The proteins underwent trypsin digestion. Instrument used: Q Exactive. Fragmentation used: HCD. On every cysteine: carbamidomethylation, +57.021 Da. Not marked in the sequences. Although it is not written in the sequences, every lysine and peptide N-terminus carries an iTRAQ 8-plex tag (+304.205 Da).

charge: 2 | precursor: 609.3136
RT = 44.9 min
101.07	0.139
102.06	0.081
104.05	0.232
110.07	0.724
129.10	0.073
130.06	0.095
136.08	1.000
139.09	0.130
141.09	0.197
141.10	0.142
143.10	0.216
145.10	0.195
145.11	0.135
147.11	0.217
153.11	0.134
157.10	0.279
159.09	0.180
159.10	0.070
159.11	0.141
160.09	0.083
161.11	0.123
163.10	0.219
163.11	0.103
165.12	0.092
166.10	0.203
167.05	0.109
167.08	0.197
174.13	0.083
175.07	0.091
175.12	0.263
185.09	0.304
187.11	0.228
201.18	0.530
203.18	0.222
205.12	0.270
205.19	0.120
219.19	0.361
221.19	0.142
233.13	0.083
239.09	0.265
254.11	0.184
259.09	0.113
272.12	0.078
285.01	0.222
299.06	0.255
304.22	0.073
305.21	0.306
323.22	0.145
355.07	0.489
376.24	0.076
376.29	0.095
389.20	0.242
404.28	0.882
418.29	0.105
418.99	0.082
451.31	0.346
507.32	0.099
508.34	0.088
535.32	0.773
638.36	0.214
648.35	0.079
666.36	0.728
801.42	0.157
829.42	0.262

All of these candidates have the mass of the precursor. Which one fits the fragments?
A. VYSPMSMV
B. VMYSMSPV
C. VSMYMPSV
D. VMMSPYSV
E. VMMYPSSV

Final answer: E, VMMYPSSV.

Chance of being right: 95%
Annotated peaks:
* 205.12 = y2
* 389.20 = y4
* 404.28 = b1
* 535.32 = b2
* 666.36 = b3
* 829.42 = b4
* 187.11 = y2-18
* 648.35 = b3-18
* 376.29 = a1
* 507.32 = a2
* 638.36 = a3
* 801.42 = a4
* 254.11 = internal PSS-18
* 272.12 = internal PSS
* 104.05 = immonium M
* 136.08 = immonium Y
* 305.21 = cleaved tag